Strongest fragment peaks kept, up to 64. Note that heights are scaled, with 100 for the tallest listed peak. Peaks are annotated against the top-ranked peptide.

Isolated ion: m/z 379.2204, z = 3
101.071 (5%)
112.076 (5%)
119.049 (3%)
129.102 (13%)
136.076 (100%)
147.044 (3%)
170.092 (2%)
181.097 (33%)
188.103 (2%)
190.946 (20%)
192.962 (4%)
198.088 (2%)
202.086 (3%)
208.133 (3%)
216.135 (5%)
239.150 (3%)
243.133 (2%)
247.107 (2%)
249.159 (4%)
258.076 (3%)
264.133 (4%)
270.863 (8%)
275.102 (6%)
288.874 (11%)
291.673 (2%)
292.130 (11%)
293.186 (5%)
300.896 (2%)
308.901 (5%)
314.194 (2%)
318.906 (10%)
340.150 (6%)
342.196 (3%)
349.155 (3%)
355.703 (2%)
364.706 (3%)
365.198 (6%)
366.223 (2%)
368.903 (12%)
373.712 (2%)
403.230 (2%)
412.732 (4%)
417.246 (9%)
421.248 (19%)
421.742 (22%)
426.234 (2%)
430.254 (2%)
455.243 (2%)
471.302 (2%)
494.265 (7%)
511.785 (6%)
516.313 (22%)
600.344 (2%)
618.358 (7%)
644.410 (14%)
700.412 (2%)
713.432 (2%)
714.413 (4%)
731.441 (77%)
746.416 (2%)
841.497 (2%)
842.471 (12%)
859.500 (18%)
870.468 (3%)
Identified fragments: y3 (417.246) | y4 (516.313) | y5 (644.410) | y6 (731.441) | y6++ (366.223) | y7 (859.500) | y7++ (430.254) | y8++ (511.785) | y2-H2O (243.133) | y5-NH3++ (314.194) | y6-H2O (713.432) | y6-NH3 (714.413) | y7-NH3 (842.471) | y7-H2O++ (421.248) | y7-NH3++ (421.742) | b8-NH3++ (494.265) | a2 (249.159) | SK internal (216.135) | YQ-CO internal (264.133) | YQ internal (292.130) | SKVR internal (471.302) | Q immonium (101.071) | Y immonium (136.076)
Peptide matches:
  IYQSKVREL 0.99
Theoretical neutral mass: 1134.6397 Da; Precursor mass error: -0.3 ppm; Share of listed intensity explained: 62%; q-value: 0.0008; From protein: DNA replication licensing factor MCM3 (MCM3, P25205); Neutral mass: 1134.639 Da; Residues the ladder does not order: R7-L9

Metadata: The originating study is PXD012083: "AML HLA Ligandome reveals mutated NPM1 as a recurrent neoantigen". Species of origin: Homo sapiens. A protease was not used on the sample before the peptides were measured. For these spectra the fragmentation method was HCD.